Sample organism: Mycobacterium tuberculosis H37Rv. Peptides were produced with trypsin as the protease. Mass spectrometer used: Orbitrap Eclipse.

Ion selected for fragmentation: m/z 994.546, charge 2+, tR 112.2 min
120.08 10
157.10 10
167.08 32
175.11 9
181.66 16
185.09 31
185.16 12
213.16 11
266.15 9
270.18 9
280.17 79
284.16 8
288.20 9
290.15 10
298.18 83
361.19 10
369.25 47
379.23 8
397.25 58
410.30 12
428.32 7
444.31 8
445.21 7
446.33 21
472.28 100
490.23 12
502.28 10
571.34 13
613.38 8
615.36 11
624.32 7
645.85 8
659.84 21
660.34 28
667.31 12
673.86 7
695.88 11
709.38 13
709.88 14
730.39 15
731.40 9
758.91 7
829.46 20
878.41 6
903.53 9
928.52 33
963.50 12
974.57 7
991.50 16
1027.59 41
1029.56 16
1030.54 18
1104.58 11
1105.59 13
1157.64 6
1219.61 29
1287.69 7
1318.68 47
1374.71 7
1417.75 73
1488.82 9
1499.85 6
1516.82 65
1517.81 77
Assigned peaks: 175.11 [y2], 288.20 [y3], 472.28 [y5], 571.34 [y6], 290.15 [b3], 361.19 [b4], 490.23 [b5], 878.41 [b9], 991.50 [b10], 1104.58 [b11], 1219.61 [b12], 1318.68 [b13], 659.84 [b13 2+], 1417.75 [b14], 709.38 [b14 2+], 1516.82 [b15], 758.91 [b15 2+], 157.10 [y2-H2O], 270.18 [y3-H2O], 615.36 [y12-H2O 2+], 963.50 [a10], 1488.82 [a15], 280.17 [int PSL-H2O], 298.18 [int PSL], 397.25 [int VPSL], 445.21 [int FAEP], 502.28 [int PGPHL], 120.08 [immonium F], 660.34 [b13 2+ iso1], 709.88 [b14 2+ iso1], 1105.59 [b11 iso1], 1517.81 [b15 iso1]
ID: AAFAEPGPHLIDVVVPSLVG, 0.99
Formula: C93H146N22O26
Calculated monoisotopic mass: 1987.0779 Da
Intensity explained: 65%
Backbone bonds with an ion: 12 of 19
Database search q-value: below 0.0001
Protein match: Putative acetolactate synthase large subunit IlvX (ilvX, O53554)
Taxon: Mycobacterium tuberculosis